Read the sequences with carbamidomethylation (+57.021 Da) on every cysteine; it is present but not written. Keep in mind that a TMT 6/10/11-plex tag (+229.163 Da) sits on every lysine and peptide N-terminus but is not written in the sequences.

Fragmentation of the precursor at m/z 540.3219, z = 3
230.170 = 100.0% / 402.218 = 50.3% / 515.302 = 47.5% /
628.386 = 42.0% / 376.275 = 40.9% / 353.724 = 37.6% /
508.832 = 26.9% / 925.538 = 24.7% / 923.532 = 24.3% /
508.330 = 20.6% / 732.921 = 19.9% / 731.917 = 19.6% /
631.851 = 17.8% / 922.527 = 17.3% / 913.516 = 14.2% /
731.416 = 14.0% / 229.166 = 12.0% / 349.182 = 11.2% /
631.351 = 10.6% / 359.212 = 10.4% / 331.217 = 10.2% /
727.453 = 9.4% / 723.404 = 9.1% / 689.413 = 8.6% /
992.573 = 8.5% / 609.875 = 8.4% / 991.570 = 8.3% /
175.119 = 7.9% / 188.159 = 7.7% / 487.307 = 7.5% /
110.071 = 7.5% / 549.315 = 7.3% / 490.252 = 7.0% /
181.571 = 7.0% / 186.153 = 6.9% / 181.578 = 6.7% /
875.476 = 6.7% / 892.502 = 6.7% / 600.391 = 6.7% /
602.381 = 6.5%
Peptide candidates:
1) GDLIVADSSRK, probability 0.99
Modifications: only the fixed ones
Explained intensity: 56%
Bond coverage: 6 of 10
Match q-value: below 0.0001
Taxon: Mus musculus
Measured neutral mass: 1617.944 Da
Order not shown by the fragments: G1-D2, A6-D7, S8-R10
Explained peaks:
230.170	cleaved tag
353.724	y4²⁺
376.275	y1
402.218	b2
487.307	a3
515.302	b3
600.391	a4
602.381	y3-NH3
628.386	b4
689.413	y4-NH3
727.453	b5
875.476	y6-NH3
892.502	y6
913.516	b7
991.570	y7
992.573	y7 M+1

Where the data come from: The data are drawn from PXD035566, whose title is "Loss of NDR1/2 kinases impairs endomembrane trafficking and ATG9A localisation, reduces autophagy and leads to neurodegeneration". The sample was sourced from Mus musculus. Experimental condition: strain: C57BL/6J background; material: hippocampus; time: postnatal day 20; extract: total proteome (phospho-enrichment flow-through), high-pH reversed-phase fraction; tmt mix: 5 control and 5 Ndr1/2 double knockout hippocampi; fraction: high-pH fraction 4. The enzyme used for digestion was trypsin. Mass spectrometer Orbitrap Eclipse, fragmentation HCD.